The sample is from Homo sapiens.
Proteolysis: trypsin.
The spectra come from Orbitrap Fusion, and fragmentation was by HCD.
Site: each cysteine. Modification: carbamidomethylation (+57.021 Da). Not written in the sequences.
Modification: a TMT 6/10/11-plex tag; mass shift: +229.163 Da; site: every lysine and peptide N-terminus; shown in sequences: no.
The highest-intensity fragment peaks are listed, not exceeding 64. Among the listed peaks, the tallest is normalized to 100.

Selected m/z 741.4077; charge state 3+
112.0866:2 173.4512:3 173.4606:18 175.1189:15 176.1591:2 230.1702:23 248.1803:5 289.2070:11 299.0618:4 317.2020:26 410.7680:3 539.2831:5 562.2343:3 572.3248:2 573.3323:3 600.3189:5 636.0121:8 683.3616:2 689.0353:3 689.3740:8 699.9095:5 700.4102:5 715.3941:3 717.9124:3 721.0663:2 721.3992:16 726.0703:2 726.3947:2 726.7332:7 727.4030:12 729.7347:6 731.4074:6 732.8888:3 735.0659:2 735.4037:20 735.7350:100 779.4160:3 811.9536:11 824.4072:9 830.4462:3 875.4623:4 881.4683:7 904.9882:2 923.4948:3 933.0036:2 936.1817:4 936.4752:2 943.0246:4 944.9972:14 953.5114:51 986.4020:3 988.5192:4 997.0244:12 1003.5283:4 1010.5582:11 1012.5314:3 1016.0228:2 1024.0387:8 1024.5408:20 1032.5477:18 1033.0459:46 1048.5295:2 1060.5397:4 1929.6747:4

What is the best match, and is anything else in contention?
SPGETSKPRPFAGGGYR
ID confidence: near certain

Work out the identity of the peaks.
735.7350 [parent-NH3+++], 953.5114 [y16++], 317.2020 [b1+], 230.1702 [intact tag], 735.4037 [parent-H2O+++], 175.1189 [y1+], 944.9972 [y16-NH3++], 811.9536 [y13++], 289.2070 [a1+], 824.4072 [y8+], 636.0121 [y16+++], 600.3189 [b4+], 700.4102 [b9++ iso1], 699.9095 [b9++], 539.2831 [y10++], 1060.5397 [y10-NH3+], 943.0246 [b15++], 573.3323 [b7++], 717.9124 [y11++], 112.0866 [imm. R-NH3], 683.3616 [b5-H2O+], 904.9882 [y15++], 572.3248 [a4+]